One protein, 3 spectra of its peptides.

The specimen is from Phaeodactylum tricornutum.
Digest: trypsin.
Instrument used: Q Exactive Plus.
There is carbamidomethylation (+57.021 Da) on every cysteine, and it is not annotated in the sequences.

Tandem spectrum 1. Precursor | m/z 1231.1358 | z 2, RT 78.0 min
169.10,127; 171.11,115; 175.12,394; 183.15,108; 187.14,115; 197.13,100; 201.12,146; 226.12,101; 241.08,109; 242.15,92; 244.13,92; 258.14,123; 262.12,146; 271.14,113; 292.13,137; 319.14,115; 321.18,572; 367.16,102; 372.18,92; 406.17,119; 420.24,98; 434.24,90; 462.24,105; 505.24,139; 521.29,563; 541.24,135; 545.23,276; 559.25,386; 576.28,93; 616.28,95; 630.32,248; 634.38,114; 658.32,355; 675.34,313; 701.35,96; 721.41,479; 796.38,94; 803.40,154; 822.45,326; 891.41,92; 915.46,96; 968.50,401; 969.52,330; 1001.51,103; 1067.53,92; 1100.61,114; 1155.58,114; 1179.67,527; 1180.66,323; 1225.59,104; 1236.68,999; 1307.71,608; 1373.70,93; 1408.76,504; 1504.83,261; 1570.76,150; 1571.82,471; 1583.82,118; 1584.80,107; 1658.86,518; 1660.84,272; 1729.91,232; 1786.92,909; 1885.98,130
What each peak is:
y3 +SSK	321.18
y4 +V	420.24
y5 +T	521.29
y6 +L	634.38
y7 +S	721.41
y8 +T	822.45
y9 +F	969.52
y11 +PL	1179.67
y12 +G	1236.68
y13 +A	1307.71
y14 +T	1408.76
y15 +Y	1571.82
y16 +S	1658.86
y17 +A	1729.91
y18 +G	1786.92
y19 +V	1885.98
b2 +GL	171.11
b3 +S	258.14
b5 +GF	462.24
b6 +N	576.28
b7 +V	675.34
b9 +GA	803.40
b13	1225.59
b6-17	559.25
b7-17	658.32
a5	434.24
int. LS	201.12
int. AGP	226.12
int. FN	262.12
int. NVG	271.14
int. SGF	292.13
int. GFN	319.14
int. SGFN	406.17
Top hit: GLSGFNVGASYTAGPLFTSLTVSSK
Estimated probability: 0.99
Other candidates: none close

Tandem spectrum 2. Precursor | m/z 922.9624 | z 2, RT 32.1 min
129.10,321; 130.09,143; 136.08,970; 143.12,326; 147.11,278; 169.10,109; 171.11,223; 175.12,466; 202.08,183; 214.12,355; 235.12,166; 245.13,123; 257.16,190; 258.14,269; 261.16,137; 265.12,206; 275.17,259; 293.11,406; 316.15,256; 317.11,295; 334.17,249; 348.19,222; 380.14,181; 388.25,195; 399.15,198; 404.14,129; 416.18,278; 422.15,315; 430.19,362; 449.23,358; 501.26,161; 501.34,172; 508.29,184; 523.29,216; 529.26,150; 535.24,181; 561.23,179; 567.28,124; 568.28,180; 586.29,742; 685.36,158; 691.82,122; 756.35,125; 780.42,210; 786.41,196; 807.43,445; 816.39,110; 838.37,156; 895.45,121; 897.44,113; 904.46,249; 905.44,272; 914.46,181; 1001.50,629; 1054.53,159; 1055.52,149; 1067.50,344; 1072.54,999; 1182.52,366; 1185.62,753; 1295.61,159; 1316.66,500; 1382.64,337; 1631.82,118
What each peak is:
y1 +K	147.11
y2 +N	261.16
y3 +S	348.19
y4 +T	449.23
y5 +H	586.29
y6 +V	685.36
y7 +T	786.41
y8 +Q	914.46
y9 +S	1001.50
y10 +A	1072.54
y11 +L	1185.62
y12 +M	1316.66
b2 +VN	214.12
b4 +SD	416.18
b5 +L	529.26
y1-18	129.10
y1-17	130.09
y5-18	568.28
y8-17	897.44
y10-18	1054.53
y10-17	1055.52
b4-17	399.15
b7-17	756.35
a5	501.26
int. NS	202.08
int. LM	245.13
int. SDL	316.15
int. NSD	317.11
int. NSDL	430.19
Top hit: VNSDLMLASQTVHTSNK
Estimated probability: 0.99
Other candidates: none close
Likely interfering peptide: AVYESLDGDDKETFQK, charge 2, m/z 922.93; its peaks: b2 171.11, y2 275.17, b3 334.17, y4 523.29, y6 780.42, y7 895.45, y9 1067.50, y10 1182.52, y11 1295.61, y12 1382.64

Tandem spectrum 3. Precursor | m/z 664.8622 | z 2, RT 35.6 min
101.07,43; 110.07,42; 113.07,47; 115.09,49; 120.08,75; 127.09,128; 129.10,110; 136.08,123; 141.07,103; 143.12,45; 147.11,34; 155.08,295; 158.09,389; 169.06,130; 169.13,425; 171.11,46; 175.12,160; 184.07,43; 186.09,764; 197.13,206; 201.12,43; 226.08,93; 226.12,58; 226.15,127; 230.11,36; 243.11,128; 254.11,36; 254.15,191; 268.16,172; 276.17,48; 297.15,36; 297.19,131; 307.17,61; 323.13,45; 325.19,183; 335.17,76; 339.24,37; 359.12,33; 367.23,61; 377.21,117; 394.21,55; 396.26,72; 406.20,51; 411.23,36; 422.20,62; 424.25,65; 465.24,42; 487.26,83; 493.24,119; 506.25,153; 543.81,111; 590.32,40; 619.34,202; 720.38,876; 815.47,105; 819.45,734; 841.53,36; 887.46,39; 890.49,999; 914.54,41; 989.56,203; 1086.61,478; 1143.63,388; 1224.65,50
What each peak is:
y1 +R	175.12
y2 +T	276.17
y3 +T	377.21
y4 +E	506.25
y5 +I	619.34
y6 +T	720.38
y7 +V	819.45
y8 +A	890.49
y9 +V	989.56
y10 +P	1086.61
y10^2	543.81
y11 +G	1143.63
b2 +NA	186.09
b3 +G	243.11
b2-17	169.06
b3-17	226.08
b4-17	323.13
b5-17	422.20
b6-17	493.24
a2	158.09
int. GP-28	127.09
int. VA-28	143.12
int. GP	155.08
int. PV-28	169.13
int. VA	171.11
int. PV	197.13
int. VT	201.12
int. AGP	226.12
int. GPV	254.15
int. PVA	268.16
int. AGPV	325.19
int. PVAV	367.23
Top hit: NAGPVAVTIETTR
Estimated probability: 0.99
Other candidates: none close

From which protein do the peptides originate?
Uncharacterized protein (PHATRDRAFT_50236, B7GDE6).

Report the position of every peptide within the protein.
NAGPVAVTIETTR (31-43), GLSGFNVGASYTAGPLFTSLTVSSK (149-173), VNSDLMLASQTVHTSNK (184-200).

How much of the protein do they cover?
21% coverage, from 55 of 264 residues.